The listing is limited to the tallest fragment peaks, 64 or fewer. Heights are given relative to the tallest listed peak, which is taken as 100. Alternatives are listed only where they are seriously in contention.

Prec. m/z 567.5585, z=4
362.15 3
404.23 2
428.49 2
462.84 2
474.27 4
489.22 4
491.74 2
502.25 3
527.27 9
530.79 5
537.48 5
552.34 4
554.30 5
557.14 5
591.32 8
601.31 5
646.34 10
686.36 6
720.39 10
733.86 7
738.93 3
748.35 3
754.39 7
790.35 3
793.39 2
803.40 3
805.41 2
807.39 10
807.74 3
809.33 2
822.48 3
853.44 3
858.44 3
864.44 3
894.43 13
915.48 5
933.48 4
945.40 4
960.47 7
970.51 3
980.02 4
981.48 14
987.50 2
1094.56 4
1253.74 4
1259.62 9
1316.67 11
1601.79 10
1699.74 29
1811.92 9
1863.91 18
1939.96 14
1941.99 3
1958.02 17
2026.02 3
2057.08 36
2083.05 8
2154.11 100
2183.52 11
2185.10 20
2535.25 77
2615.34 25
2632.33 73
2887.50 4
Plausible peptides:
1. LPVELLHENKLSSSETKNTK - 99%
Modified residues: none
Molecular formula: C98H167N27O34
Theoretical neutral mass: 2266.2169 Da
Mass error: -5.3 ppm
Share of listed intensity explained: 34%
Bond coverage: 8 of 19
From protein: Reticulon-3 (Rtn3, Q6RJR6)
Measured neutral mass: 2266.205 Da
Order taken from the database: E4-L5, L6-K10, E15-K20
Fragment annotation:
  720.39 y(6)
  894.43 y(8)
  981.48 y(9)
  1094.56 y(10)
  858.44 y(15)(2+)
  1958.02 y(17)
  2057.08 y(18)
  686.36 y(18)(3+)
  2154.11 y(19)
  552.34 b(5)
  793.39 y(14)-NH3(2+)
  1811.92 y(16)-NH3
  1939.96 y(17)-H2O
  970.51 y(17)-H2O(2+)

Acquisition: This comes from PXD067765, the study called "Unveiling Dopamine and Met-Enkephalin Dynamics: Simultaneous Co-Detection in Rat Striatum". The sample analysed here came from Rattus norvegicus. Recorded for this sample: material: striatal slice releasate; extract: C18 microbead capture. No enzymatic digestion preceded the measurement of these peptides. The peptides were measured on timsTOF Pro 2.